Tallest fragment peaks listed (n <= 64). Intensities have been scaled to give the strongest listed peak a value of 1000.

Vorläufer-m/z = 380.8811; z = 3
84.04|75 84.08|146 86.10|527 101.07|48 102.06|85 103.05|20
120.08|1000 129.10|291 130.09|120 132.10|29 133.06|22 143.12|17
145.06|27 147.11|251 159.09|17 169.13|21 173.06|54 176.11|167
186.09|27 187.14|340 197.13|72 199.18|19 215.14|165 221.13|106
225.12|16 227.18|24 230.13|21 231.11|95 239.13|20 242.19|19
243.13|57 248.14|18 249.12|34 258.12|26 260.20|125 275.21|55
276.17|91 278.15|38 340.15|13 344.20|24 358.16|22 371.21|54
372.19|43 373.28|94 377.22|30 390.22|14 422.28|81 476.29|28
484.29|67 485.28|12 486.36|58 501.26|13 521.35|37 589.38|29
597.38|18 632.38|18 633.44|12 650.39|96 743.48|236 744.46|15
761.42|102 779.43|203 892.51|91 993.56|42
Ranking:
#1 FTLEEVFKK (confidence 0.99)
Mods: none
Calculated monoisotopic mass: 1139.6227 Da
Share of listed intensity explained: 74%
Backbone bonds with an ion: 8 of 8
Matched peaks:
84.04|75(Imm-E-H2O) 84.08|146(Imm-K-NH3) 86.10|527(Imm-L/I) 101.07|48(?) 102.06|85(Imm-E) 103.05|20(?)
120.08|1000(Imm-F) 129.10|291(y1-H2O) 130.09|120(y1-NH3) 132.10|29(?) 133.06|22(?) 143.12|17(?)
145.06|27(?) 147.11|251(y1) 159.09|17(?) 169.13|21(?) 173.06|54(?) 176.11|167(?)
186.09|27(?) 187.14|340(int TL-CO) 197.13|72(int TL-H2O) 199.18|19(?) 215.14|165(int TL) 221.13|106(a2)
225.12|16(int LE-H2O) 227.18|24(?) 230.13|21(?) 231.11|95(b2-H2O) 239.13|20(?) 242.19|19(?)
243.13|57(int LE) 248.14|18(?) 249.12|34(b2) 258.12|26(?) 260.20|125(?) 275.21|55(y2)
276.17|91(int FK) 278.15|38(?) 340.15|13(int EEV-H2O) 344.20|24(b3-H2O) 358.16|22(int EEV) 371.21|54(?)
372.19|43(?) 373.28|94(?) 377.22|30(?) 390.22|14(y6++) 422.28|81(y3) 476.29|28(?)
484.29|67(?) 485.28|12(?) 486.36|58(?) 501.26|13(?) 521.35|37(y4) 589.38|29(?)
597.38|18(?) 632.38|18(y5-H2O) 633.44|12(?) 650.39|96(y5) 743.48|236(?) 744.46|15(?)
761.42|102(y6-H2O) 779.43|203(y6) 892.51|91(y7) 993.56|42(y8)

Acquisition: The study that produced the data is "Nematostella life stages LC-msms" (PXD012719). This sample is of Nematostella vectensis origin. Protein cleavage by trypsin. The instrument was Q Exactive. The software merged each recognised isotope cluster into one peak at charge 1.